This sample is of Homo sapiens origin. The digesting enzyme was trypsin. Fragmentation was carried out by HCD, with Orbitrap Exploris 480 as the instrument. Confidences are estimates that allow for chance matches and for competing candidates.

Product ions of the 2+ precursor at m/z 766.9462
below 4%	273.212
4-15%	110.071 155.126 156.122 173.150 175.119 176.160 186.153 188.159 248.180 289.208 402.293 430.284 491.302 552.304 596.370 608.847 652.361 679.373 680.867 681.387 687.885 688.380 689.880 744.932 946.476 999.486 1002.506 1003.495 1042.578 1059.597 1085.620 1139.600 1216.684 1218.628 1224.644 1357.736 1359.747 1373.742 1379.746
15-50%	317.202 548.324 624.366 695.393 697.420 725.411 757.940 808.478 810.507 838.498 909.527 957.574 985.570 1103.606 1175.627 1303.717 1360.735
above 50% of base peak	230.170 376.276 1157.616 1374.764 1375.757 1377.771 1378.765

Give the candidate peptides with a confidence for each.
[+229.1629]-SLH[+57.0215]TLFGDK[+229.1629]
Conf.: good, 90%

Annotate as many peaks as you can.
376.276 -> y1 | 491.302 -> y2 | 548.324 -> y3 | 695.393 -> y4 | 808.478 -> y5 | 909.527 -> y6 | 1103.606 -> y7 | 552.304 -> y7^2 | 1216.684 -> y8 | 608.847 -> y8^2 | 317.202 -> b1 | 430.284 -> b2 | 624.366 -> b3 | 725.411 -> b4 | 838.498 -> b5 | 985.570 -> b6 | 1042.578 -> b7 | 1157.616 -> b8 | 1139.600 -> b8-H2O | 289.208 -> a1 | 402.293 -> a2 | 596.370 -> a3 | 697.420 -> a4 | 810.507 -> a5 | 957.574 -> a6 | 757.940 -> parent-H2O^2 | 110.071 -> imm. H | 230.170 -> whole tag